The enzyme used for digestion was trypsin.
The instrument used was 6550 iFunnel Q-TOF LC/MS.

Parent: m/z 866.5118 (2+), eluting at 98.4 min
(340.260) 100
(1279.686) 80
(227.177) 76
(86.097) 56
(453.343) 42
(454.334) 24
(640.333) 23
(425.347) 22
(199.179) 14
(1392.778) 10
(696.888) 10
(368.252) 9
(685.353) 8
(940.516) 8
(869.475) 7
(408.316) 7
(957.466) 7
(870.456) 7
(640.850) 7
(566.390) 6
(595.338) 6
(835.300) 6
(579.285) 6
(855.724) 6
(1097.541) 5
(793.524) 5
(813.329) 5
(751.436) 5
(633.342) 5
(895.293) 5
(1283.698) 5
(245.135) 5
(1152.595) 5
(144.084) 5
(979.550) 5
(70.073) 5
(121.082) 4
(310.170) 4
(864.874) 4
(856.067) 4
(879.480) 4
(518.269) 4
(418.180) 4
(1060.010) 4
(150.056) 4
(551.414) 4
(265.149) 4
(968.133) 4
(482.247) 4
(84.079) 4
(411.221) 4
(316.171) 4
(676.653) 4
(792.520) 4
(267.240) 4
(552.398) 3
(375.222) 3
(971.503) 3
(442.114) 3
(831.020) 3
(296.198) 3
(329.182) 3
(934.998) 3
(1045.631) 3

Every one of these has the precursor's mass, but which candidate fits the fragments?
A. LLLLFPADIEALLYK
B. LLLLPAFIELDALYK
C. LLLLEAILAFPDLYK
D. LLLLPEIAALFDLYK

It's D: LLLLPEIAALFDLYK. Tally of matched b and y ions: 7 for A, 7 for B, 7 for C and 11 for D.

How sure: 99%
Assignments:
  84.079 imm(K-NH3)
  86.097 imm(L/I)
  199.179 a2
  227.177 b2
  310.170 y2
  340.260 b3
  411.221 internal PEIA
  425.347 a4
  453.343 b4
  685.353 y5
  696.888 y12++
  792.520 b7
  869.475 y7
  940.516 y8
  1279.686 y11
  1392.778 y12